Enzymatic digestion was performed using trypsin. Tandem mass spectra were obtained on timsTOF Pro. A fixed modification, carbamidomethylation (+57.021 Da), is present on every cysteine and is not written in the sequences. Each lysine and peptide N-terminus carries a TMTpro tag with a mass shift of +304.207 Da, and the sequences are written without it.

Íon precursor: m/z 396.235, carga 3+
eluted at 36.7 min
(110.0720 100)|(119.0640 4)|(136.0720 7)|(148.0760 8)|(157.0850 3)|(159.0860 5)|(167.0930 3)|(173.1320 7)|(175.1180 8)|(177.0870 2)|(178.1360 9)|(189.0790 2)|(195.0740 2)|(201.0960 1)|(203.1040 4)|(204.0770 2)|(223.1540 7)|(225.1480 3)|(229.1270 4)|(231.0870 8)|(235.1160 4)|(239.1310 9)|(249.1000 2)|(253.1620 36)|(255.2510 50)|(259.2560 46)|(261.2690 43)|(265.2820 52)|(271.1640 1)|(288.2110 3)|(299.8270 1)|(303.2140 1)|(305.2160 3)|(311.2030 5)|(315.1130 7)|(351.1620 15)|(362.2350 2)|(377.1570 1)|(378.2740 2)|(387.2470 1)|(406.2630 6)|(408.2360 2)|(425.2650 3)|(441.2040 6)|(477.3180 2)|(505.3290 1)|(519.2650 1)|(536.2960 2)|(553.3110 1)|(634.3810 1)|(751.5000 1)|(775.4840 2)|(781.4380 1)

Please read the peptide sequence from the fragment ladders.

The precursor sits at m/z 396.235 with charge 3+, so the neutral mass is 1185.683 Da.

Take water plus a proton (19.018) as the start and read the y series from the C-terminus:
y1 175.1180: +156.1002 = R
y3 425.2650: +250.1470 = a gap (could be H + L/I, in either order)
y4 553.3110: +128.0460 = Q
y6 781.4380: +228.1270 = a gap (could be D + L/I, or E + V, in either order)
Last y ion to MH+: 405.25 = T with the terminal +304.21

b ladder, read from the N-terminal end, beginning with a proton (1.007):
b1 406.2630: +405.2557 = T with the terminal +304.21
b2 505.3290: +99.0660 = V
b3 634.3810: +129.0520 = E

Reading, N- to C-terminus: TVEQ[250.1470 Da]R (unresolved stretches are given as masses).

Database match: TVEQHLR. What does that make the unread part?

HL weighs 250.143, for the gap of 250.1470.
The peptide's calculated mass is 1185.679 Da.

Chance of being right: 0.95
What each peak is: 175.1180 is y1; 425.2650 is y3; 553.3110 is y4; 781.4380 is y6; 406.2630 is b1; 505.3290 is b2; 634.3810 is b3; 408.2360 is y3-NH3; 536.2960 is y4-NH3; 378.2740 is a1; 110.0720 is imm H; 305.2160 is tag ion